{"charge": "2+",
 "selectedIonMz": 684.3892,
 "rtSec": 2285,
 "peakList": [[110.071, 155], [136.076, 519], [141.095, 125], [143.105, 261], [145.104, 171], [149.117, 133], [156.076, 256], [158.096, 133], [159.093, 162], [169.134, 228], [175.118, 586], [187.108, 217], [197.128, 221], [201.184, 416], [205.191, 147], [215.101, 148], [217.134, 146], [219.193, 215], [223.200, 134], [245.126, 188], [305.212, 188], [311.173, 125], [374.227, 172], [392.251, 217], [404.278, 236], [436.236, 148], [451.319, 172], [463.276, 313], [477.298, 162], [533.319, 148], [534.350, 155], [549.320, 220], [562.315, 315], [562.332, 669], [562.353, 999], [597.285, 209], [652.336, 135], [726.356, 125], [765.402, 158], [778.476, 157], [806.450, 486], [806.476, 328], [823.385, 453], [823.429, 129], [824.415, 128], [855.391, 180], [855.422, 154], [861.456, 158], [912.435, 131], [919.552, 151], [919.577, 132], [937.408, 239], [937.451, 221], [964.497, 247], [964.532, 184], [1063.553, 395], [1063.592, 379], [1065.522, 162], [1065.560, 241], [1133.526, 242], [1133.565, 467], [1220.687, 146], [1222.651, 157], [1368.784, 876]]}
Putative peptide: [+304.2054]-VEFVIETAR
Confidence in the match: 0.90
Could also be: nothing close
Theoretical neutral mass: 1366.7763 Da
Mass error: -9.1 ppm
Matched intensity: 9%
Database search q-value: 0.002
From protein: Interferon regulatory factor 2 binding protein 2 (IRF2BP2, A0ABI7YK98)
Species: Felis catus
Neutral mass: 1366.764 Da
Residues whose order the peaks leave open: F3-A8
Assigned peaks: 175.118 [y1], 305.212 [cleaved tag], 404.278 [b1], 533.319 [b2], 964.497 [y8]

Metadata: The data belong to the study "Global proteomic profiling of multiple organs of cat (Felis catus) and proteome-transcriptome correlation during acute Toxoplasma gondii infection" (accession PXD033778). Sample organism: Felis catus. Conditions of this sample: time: 7 days post-infection. Proteins were digested with trypsin. Mass spectrometer used: TripleTOF 5600.